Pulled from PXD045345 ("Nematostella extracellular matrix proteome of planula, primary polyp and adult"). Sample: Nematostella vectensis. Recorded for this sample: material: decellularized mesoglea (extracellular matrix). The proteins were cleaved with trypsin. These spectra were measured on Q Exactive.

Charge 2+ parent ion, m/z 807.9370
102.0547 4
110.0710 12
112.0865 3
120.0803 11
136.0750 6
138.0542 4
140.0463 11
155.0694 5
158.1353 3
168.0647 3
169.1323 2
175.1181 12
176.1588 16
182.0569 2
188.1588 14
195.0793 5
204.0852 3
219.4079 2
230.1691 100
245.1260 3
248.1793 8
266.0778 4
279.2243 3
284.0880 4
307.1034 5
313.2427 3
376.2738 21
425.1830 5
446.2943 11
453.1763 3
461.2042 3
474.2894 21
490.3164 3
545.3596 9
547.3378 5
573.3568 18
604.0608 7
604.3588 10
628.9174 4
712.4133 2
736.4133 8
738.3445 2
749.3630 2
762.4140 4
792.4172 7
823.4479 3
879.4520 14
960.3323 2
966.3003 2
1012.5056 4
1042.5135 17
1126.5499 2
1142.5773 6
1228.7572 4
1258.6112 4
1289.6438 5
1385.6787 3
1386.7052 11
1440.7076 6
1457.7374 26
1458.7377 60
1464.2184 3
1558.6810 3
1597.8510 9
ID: [+229.1629]-PFVYSGMGGNK[+229.1629]
Certainty: 0.99
Next best: none found
Mods: a TMT 6/10/11-plex tag on the N-terminus and a TMT 6/10/11-plex tag on K11
Calculated monoisotopic mass: 1613.8641 Da
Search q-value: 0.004
Organism: Nematostella vectensis
Cleavage: one end was not made by the enzyme
Order not fixed by the main ion series: P1-F2, G6-M7
Annotation:
102.0547 4 none
110.0710 12 none
112.0865 3 none
120.0803 11 Imm-F
136.0750 6 Imm-Y
138.0542 4 none
140.0463 11 none
155.0694 5 none
158.1353 3 none
168.0647 3 none
169.1323 2 none
175.1181 12 none
176.1588 16 none
182.0569 2 none
188.1588 14 none
195.0793 5 none
204.0852 3 none
219.4079 2 none
230.1691 100 tag ion
245.1260 3 none
248.1793 8 none
266.0778 4 none
279.2243 3 none
284.0880 4 none
307.1034 5 none
313.2427 3 none
376.2738 21 y1
425.1830 5 none
446.2943 11 a2
453.1763 3 none
461.2042 3 none
474.2894 21 b2
490.3164 3 y2
545.3596 9 a3
547.3378 5 y3
573.3568 18 b3
604.0608 7 none
604.3588 10 y4
628.9174 4 none
712.4133 2 none
736.4133 8 b4
738.3445 2 none
749.3630 2 none
762.4140 4 none
792.4172 7 y6
823.4479 3 b5
879.4520 14 y7
960.3323 2 none
966.3003 2 none
1012.5056 4 none
1042.5135 17 y8
1126.5499 2 none
1142.5773 6 none
1228.7572 4 none
1258.6112 4 none
1289.6438 5 none
1385.6787 3 none
1386.7052 11 none
1440.7076 6 none
1457.7374 26 none
1458.7377 60 none
1464.2184 3 none
1558.6810 3 none
1597.8510 9 none